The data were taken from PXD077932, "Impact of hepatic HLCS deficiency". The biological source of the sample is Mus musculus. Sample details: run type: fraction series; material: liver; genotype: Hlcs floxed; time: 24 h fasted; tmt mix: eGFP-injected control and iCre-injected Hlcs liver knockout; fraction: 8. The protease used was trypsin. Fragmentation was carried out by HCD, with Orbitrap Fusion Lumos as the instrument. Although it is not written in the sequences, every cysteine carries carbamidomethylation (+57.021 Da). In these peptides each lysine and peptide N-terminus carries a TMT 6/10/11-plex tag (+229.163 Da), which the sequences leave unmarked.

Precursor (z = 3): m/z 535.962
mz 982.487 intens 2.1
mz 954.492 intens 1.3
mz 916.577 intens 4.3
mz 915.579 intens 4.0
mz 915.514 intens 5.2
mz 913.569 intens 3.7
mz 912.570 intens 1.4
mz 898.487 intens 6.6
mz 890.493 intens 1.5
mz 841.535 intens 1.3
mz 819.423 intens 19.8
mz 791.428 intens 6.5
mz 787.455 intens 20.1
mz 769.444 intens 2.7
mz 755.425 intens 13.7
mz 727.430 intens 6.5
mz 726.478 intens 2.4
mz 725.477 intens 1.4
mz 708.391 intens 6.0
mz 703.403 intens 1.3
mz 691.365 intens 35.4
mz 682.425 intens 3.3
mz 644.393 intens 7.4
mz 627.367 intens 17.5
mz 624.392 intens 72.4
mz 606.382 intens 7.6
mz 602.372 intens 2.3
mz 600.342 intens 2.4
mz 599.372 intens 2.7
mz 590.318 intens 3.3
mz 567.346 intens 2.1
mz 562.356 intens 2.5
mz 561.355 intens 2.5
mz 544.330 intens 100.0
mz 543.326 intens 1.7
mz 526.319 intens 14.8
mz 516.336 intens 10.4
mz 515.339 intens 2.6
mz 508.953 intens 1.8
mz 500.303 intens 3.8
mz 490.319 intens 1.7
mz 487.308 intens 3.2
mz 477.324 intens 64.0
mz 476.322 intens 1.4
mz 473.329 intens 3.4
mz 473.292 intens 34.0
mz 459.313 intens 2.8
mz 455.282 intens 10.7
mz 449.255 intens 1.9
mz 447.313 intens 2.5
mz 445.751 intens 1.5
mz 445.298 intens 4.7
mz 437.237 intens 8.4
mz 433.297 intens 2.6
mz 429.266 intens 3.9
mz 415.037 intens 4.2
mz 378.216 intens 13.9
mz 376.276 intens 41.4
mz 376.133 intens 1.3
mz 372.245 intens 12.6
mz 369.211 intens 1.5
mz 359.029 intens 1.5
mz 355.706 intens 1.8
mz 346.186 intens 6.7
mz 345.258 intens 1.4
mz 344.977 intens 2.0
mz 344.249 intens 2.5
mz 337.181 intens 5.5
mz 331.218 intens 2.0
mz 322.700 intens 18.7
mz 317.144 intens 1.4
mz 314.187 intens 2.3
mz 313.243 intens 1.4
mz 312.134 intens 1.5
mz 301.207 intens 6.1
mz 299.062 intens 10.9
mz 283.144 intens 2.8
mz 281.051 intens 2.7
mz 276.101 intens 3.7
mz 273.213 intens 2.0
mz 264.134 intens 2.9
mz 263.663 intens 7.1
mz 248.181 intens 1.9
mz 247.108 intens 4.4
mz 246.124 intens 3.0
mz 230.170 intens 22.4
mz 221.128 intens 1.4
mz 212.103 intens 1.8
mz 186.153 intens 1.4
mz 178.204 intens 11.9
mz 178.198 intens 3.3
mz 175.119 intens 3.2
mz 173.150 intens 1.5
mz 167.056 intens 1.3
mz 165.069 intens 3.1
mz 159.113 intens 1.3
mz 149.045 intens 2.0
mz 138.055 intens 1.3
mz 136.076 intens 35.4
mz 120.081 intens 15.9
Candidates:
#1 AATAM[+15.9949]QYFTK	0.99
Modifications: oxidation on M5 | Molecular formula: C67[13C]8H118N14[15N]2O20S | Bond coverage: 9 of 9 | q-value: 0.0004 | Protein match: GTP cyclohydrolase 1 (Gch1, Q05915) | Location: 89-98 | Species: Mus musculus | Observed mass: 1604.864 Da
Interpreted peaks:
- 376.276: y1+
- 477.324: y2+
- 624.392: y3+
- 787.455: y4+
- 915.514: y5+
- 301.207: b1+
- 372.245: b2+
- 473.292: b3+
- 544.330: b4+
- 691.365: b5+
- 819.423: b6+
- 982.487: b7+
- 459.313: y2-H2O+
- 606.382: y3-H2O+
- 769.444: y4-H2O+
- 898.487: y5-NH3+
- 449.255: y5-H2O++
- 455.282: b3-H2O+
- 526.319: b4-H2O+
- 627.367: b5-CH4SO+
- 755.425: b6-CH4SO+
- 273.213: a1+
- 344.249: a2+
- 445.298: a3+
- 516.336: a4+
- 791.428: a6+
- 954.492: a7+
- 276.101: internal-M[+15.9949]Q
- 120.081: imm. F
- 136.076: imm. Y
- 230.170: intact tag